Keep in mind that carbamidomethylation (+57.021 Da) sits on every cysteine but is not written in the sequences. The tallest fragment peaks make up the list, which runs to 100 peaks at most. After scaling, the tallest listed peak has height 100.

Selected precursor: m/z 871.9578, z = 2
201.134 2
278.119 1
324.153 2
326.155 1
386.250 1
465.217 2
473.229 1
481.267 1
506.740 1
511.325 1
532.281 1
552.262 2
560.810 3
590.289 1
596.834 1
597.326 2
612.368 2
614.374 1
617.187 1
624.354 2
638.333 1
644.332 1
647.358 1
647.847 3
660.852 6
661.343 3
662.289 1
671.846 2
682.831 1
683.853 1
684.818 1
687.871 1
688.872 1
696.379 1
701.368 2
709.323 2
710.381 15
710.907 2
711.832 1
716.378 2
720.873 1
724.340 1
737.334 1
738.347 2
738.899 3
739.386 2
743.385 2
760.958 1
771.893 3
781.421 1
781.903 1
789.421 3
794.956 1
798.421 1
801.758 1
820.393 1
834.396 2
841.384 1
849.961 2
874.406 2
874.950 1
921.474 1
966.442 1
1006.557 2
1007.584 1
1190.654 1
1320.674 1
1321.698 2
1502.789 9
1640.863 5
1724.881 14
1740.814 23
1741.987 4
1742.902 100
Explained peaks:
m/z 324.153: y(3) +TGF
m/z 552.262: y(5) +EV
m/z 737.334: y(7) +NA
m/z 874.406: y(8) +H
m/z 743.385: y(13)++
m/z 771.893: y(14)++ +G
m/z 612.368: b(6)
m/z 1006.557: b(9) +KEH
m/z 560.810: b(10)++ +N
m/z 1320.674: b(12) +AE
m/z 660.852: b(12)++
m/z 710.381: b(13)++ +V
m/z 789.421: b(15)++ +TG
m/z 481.267: b(5)-H2O
m/z 701.368: b(13)-H2O++
m/z 1502.789: b(14)-H2O
m/z 1742.902: precursor
Ranked matches: {"TVGQLLKEHNAEVTGF": "99%"}
Mods: none
Precursor mass error: +0.7 ppm
Cleavages seen: 10 of 15
Species: Escherichia coli
Neutral mass: 1741.901 Da
Cleavage: one end was not made by the enzyme
Residues whose order the peaks leave open: T1-V2, Q4-L6, K7-E8, T14-G15

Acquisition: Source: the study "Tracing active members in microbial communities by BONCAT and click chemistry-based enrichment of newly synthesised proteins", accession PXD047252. Organisms in this study: Saccharomyces cerevisiae and Escherichia coli str. K-12 substr. W3110. Proteins were cut into peptides with trypsin. The instrument used was Bruker Daltonics timsTOF series.